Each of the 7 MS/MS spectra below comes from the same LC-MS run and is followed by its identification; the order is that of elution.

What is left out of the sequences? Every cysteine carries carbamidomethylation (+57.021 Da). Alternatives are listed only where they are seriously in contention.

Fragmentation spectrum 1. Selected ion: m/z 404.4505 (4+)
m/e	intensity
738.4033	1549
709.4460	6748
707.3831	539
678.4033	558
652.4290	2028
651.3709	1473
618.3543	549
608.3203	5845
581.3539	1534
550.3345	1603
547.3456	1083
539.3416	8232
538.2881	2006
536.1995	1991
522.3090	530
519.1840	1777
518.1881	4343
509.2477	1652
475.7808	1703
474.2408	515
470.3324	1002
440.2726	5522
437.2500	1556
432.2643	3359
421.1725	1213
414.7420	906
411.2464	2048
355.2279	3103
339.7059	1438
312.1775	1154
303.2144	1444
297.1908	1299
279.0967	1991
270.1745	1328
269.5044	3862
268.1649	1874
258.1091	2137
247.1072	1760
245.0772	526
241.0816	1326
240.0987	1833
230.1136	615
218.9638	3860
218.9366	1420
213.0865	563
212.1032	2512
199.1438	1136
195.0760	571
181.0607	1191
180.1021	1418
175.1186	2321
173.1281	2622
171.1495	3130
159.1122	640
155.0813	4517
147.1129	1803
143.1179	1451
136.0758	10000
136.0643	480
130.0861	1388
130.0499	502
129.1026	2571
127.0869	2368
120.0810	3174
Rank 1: QEYDESGPGIVHRK
ID confidence: 0.99
Next best: none in contention
Residues whose order the peaks leave open: Q1-E2
Fragment annotation: 136.0758 is Imm-Y, 539.3416 is y4, 709.4460 is y6, 440.2726 is y3, 155.0813 is internal-GP, 518.1881 is b4-H2O, 269.5044 is y7+++, 432.2643 is y8++, 355.2279 is y6++, 129.1026 is y1-H2O, 212.1032 is internal-GPG, 127.0869 is internal-GP-CO, 258.1091 is b2, 652.4290 is y5, 279.0967 is internal-YD, 536.1995 is b4, 268.1649 is internal-PGI, 240.0987 is b2-H2O, 147.1129 is y1, 475.7808 is y9++, 303.2144 is y2, 130.0861 is y1-NH3, 270.1745 is y4++, 241.0816 is b2-NH3, 421.1725 is b3, 230.1136 is a2, 245.0772 is internal-DE

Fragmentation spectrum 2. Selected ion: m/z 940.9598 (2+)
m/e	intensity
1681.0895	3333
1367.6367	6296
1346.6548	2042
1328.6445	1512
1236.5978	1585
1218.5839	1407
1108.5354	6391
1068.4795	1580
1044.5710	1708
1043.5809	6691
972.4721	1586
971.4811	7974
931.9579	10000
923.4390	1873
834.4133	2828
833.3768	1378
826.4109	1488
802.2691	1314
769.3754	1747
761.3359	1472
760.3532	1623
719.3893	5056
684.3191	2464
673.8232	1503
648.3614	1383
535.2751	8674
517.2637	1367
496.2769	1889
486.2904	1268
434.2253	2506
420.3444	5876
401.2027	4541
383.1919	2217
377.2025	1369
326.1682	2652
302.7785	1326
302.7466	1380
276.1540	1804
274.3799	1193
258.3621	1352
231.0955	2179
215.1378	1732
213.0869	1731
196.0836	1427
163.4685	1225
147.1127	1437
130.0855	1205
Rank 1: ETLGIMQHHDAITGTEK
ID confidence: 0.99
Next best: none in contention
Residues whose order the peaks leave open: E1-T2
Fragment annotation: 931.9579 is precursor-H2O++, 535.2751 is y5, 971.4811 is y9, 1108.5354 is y10, 1367.6367 is y12, 719.3893 is y7, 401.2027 is b4, 834.4133 is y8, 326.1682 is b3-H2O, 434.2253 is y4, 684.3191 is y12++, 383.1919 is b4-H2O, 231.0955 is b2, 1346.6548 is b12, 496.2769 is b5-H2O, 276.1540 is y2, 769.3754 is y14++, 215.1378 is internal-TL, 213.0869 is b2-H2O, 1236.5978 is y11, 1328.6445 is b12-H2O, 673.8232 is b12++, 147.1127 is y1, 1218.5839 is y11-H2O, 648.3614 is y6, 377.2025 is y3, 517.2637 is y5-H2O, 130.0855 is y1-NH3

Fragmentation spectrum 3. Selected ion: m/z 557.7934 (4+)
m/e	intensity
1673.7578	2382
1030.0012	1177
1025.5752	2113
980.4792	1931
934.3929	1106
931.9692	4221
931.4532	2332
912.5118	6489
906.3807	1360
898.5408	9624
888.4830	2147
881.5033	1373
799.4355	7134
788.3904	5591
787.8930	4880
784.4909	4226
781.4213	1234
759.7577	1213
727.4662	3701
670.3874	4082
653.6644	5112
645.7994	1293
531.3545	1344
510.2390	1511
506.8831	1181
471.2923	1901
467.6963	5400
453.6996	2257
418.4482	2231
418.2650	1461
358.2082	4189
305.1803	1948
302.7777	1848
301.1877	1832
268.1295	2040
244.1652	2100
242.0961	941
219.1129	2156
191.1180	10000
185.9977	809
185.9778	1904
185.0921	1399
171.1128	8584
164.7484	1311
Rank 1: VAVPSTVHCDHLIEAQIGGPK
ID confidence: 0.99
Next best: none in contention
Residues whose order the peaks leave open: V1-A2, S5-V7, H8-L12, A15-Q16, P20-K21
Fragment annotation: 171.1128 is b2, 799.4355 is y8, 912.5118 is y9, 788.3904 is y14++ isotope, 653.6644 is y18+++, 787.8930 is y14++, 358.2082 is y4, 670.3874 is y7, 931.4532 is y17++, 244.1652 is y2, 471.2923 is y5, 301.1877 is y3, 781.4213 is y8-H2O

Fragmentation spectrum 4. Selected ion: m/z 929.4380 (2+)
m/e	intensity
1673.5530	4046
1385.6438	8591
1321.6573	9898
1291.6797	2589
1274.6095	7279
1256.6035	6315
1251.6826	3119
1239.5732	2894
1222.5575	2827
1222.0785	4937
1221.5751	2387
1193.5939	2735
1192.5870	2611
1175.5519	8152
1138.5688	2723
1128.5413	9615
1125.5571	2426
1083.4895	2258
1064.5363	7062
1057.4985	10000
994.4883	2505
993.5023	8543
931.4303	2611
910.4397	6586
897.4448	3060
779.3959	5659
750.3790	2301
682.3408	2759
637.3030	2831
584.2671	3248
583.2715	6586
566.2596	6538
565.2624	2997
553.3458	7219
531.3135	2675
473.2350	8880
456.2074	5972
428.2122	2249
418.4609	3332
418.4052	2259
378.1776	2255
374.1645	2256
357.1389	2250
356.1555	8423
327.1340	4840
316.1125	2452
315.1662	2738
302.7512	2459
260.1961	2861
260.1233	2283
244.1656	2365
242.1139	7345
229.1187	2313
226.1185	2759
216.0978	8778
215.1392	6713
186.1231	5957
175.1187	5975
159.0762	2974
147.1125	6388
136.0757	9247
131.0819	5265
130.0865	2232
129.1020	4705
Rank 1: SATNVEQAFMTM[Oxidation]AAEIK
ID confidence: 0.99
Next best: none in contention
Residues whose order the peaks leave open: S1-A2, T11-M12, A13-E15
Fragment annotation: 1057.4985 is y9, 1128.5413 is y10, 473.2350 is b5, 1385.6438 is y12, 993.5023 is y9-CH4SO, 356.1555 is b4-H2O, 242.1139 is b3-H2O, 1064.5363 is y10-CH4SO, 910.4397 is y8, 147.1125 is y1, 1256.6035 is y11, 456.2074 is b5-NH3, 779.3959 is y7, 131.0819 is a2, 129.1020 is y1-H2O, 584.2671 is b6-H2O, 897.4448 is precursor-CH4SO++, 159.0762 is b2, 1239.5732 is y11-NH3, 260.1961 is y2, 315.1662 is internal-TNV, 531.3135 is y5, 260.1233 is b3, 374.1645 is b4, 357.1389 is b4-NH3, 428.2122 is internal-VEQA, 130.0865 is y1-NH3

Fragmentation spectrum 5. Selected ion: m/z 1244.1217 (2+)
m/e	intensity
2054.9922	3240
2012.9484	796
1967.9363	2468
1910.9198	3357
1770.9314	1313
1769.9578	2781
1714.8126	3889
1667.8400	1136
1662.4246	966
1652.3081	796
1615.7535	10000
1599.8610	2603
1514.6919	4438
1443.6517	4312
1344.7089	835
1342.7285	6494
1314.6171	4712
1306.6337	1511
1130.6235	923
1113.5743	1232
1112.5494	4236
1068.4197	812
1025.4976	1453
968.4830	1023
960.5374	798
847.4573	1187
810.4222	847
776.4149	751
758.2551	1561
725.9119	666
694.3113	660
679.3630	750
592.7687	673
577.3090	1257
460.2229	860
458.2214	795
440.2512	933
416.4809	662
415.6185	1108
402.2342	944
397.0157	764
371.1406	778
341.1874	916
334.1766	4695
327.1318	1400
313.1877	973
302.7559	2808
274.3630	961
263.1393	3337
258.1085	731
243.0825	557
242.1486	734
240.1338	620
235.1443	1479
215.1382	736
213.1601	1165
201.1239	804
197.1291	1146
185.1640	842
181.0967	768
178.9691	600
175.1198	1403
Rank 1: VYAVSGPVVTAEAMSGSAMYELVR
ID confidence: 0.99
Next best: none in contention
Residues whose order the peaks leave open: V1-Y2, P7-V8, A13-M14, S17-A18, M19-V23
Fragment annotation: 1615.7535 is y15, 1314.6171 is y12, 334.1766 is b3, 1514.6919 is y14, 1443.6517 is y13, 1112.5494 is y10, 1714.8126 is y16, 1910.9198 is y18, 263.1393 is b2, 2054.9922 is y20, 1967.9363 is y19, 235.1443 is a2, 1025.4976 is y9, 175.1198 is y1, 577.3090 is b6, 213.1601 is internal-LV, 197.1291 is internal-PV, 968.4830 is y8, 810.4222 is y6, 185.1640 is internal-LV-CO, 201.1239 is internal-VT

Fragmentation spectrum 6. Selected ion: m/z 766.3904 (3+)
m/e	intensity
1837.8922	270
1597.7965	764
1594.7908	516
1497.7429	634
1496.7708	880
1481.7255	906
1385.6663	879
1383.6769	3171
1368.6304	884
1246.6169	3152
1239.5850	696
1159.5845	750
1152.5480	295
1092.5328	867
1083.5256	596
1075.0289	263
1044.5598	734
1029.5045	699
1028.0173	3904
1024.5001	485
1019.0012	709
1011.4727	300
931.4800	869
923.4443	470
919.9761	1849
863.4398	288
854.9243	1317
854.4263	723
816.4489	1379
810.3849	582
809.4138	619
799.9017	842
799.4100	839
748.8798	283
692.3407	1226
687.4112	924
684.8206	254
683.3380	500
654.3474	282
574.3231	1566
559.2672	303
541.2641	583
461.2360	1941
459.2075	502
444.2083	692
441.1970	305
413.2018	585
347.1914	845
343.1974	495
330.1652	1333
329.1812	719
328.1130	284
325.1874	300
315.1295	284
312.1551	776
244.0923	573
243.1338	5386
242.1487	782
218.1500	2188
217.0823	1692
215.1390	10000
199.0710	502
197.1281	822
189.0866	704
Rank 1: LESELQTLHSDLDELLNEAK
ID confidence: 0.99
Next best: none in contention
Residues whose order the peaks leave open: A19-K20
Fragment annotation: 215.1390 is a2, 243.1338 is b2, 1028.0173 is y18++, 1383.6769 is y12, 1246.6169 is y11, 218.1500 is y2, 461.2360 is y4, 919.9761 is y16++, 217.0823 is internal-ES, 574.3231 is y5, 816.4489 is y7, 330.1652 is b3, 854.9243 is y15-NH3++, 692.3407 is y12++, 687.4112 is y6, 1481.7255 is b13, 1496.7708 is y13, 931.4800 is y8, 1092.5328 is y19++, 347.1914 is y3, 799.4100 is y14++, 242.1487 is internal-LQ, 312.1551 is b3-H2O, 1597.7965 is y14, 1159.5845 is y10, 1044.5598 is y9, 854.4263 is y15-H2O++, 329.1812 is y3-H2O, 1019.0012 is y18-H2O++, 189.0866 is internal-ES-CO, 444.2083 is y4-NH3, 1083.5256 is y19-H2O++, 244.0923 is internal-NE, 199.0710 is internal-ES-H2O, 459.2075 is b4, 683.3380 is b6-NH3, 343.1974 is internal-LQT, 441.1970 is b4-H2O, 325.1874 is internal-LQT-H2O, 863.4398 is y15++, 315.1295 is internal-NEA, 748.8798 is y13++

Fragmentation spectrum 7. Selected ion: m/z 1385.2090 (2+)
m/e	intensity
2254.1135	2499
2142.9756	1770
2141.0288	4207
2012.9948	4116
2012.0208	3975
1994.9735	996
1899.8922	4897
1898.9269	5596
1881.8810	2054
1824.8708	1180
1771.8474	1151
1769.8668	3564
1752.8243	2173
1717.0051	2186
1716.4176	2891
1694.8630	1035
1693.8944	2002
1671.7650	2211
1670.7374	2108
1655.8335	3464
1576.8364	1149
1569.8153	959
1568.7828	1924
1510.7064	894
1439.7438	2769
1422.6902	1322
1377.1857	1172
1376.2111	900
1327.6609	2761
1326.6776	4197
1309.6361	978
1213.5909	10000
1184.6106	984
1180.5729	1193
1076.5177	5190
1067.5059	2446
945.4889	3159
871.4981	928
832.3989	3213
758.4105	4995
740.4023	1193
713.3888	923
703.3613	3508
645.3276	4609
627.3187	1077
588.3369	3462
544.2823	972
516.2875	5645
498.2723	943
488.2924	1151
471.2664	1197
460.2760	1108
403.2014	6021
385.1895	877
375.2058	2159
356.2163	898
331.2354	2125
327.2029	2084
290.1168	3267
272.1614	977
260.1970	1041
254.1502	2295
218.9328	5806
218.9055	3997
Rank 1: ITGMLLEIENSELLHMIEDQEALK
ID confidence: 0.99
Next best: none in contention
Residues whose order the peaks leave open: I1-G3, L23-K24
Fragment annotation: 1213.5909 is y10, 403.2014 is b4, 516.2875 is b5, 1898.9269 is y16, 1076.5177 is y9, 758.4105 is b7, 2141.0288 is y18, 1326.6776 is y11, 2012.0208 is y17, 1769.8668 is y15, 703.3613 is y6, 1655.8335 is y14, 588.3369 is y5, 290.1168 is internal-TGM, 832.3989 is y7, 945.4889 is y8, 1439.7438 is y12, 2254.1135 is y19, 254.1502 is b3-H2O, 1752.8243 is y15-NH3, 375.2058 is a4, 331.2354 is y3, 1881.8810 is y16-NH3, 1693.8944 is b15, 1568.7828 is y13, 740.4023 is b7-H2O, 488.2924 is a5, 460.2760 is y4, 260.1970 is y2, 1994.9735 is y17-NH3, 1309.6361 is y11-NH3, 272.1614 is b3, 498.2723 is b5-H2O, 871.4981 is b8, 1376.2111 is precursor-H2O++, 356.2163 is internal-LLE, 385.1895 is b4-H2O

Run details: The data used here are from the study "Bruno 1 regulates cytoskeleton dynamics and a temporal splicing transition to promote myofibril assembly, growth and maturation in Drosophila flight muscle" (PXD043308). The origin of the sample is Drosophila melanogaster. The sample: material: flight muscle. Peptides were generated by digestion with trypsin. MS instrument: Q Exactive HF | fragmentation: HCD.